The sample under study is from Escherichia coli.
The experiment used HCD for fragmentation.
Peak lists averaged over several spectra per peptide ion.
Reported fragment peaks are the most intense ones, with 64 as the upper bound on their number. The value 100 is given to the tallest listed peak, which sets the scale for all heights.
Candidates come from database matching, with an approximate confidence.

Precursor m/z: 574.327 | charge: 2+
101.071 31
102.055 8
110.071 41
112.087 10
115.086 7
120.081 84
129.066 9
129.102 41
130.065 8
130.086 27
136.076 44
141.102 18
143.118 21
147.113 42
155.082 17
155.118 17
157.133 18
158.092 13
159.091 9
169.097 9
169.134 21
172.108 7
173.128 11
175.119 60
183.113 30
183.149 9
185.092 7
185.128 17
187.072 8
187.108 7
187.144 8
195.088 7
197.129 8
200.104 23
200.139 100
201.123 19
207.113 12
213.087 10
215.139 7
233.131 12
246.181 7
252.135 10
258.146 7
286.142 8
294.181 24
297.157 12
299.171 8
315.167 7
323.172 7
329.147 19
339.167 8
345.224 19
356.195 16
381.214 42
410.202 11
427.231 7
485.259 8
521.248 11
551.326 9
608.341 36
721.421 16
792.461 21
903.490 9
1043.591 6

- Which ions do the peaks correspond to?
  [(147.113, "y1"), (294.181, "y2"), (381.214, "y3"), (608.341, "y6"), (721.421, "y7"), (792.461, "y8"), (356.195, "b3"), (427.231, "b4"), (129.102, "y1-H2O"), (130.086, "y1-NH3"), (903.490, "y9-NH3"), (339.167, "b3-NH3"), (410.202, "b4-NH3"), (200.139, "a2"), (258.146, "internal GIS"), (299.171, "internal ALGG"), (315.167, "internal GGIS"), (101.071, "immonium Q"), (120.081, "immonium F")]

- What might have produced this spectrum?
  NLQALGGISFK - 0.99

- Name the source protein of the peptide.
  tRNA-modifying protein YgfZ (ygfZ, P0ADE8), residues 215 to 225.

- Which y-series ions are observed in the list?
  y1, y2, y3, y6, y7 and y8.

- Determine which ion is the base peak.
  The annotation at m/z 200.139 is a2, which stands for the first 2 residues (NL), charge 1+, minus CO.